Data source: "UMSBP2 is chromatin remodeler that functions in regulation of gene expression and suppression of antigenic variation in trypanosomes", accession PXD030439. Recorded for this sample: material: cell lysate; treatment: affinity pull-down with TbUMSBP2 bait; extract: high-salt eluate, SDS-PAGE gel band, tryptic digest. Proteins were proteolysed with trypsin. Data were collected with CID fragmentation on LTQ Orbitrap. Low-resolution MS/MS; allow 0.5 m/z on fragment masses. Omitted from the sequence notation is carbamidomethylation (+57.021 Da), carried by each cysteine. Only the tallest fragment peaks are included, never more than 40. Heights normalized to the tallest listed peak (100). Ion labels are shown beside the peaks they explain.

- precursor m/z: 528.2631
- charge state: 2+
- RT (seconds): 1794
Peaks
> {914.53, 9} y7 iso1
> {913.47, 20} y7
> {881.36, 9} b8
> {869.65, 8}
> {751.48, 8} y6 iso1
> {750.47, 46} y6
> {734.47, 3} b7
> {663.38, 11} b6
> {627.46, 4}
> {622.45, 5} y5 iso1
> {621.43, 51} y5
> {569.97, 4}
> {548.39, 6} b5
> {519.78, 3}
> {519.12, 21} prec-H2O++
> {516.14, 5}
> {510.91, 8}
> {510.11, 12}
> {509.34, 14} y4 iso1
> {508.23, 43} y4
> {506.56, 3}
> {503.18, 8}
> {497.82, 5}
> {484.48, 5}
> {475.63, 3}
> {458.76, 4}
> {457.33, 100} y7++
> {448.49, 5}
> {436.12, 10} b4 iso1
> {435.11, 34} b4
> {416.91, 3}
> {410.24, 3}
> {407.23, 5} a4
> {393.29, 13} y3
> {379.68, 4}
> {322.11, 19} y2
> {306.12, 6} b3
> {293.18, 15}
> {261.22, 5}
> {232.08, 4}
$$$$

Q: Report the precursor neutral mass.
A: It is 1054.512 Da, since (m/z − 1.00728) × 2 gives that value.

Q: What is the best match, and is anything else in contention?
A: AAYELDAFR
Confidence: 99%

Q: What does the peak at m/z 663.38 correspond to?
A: Peak at m/z 663.38, assigned b6: the first 6 residues (AAYELD), charge 1+.

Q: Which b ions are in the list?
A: b3, b4, b5, b6, b7 and b8.

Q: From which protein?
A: Leucine-rich repeat protein (LRRP) (Tb11.02.4230, Q385D2), residues 231 to 239.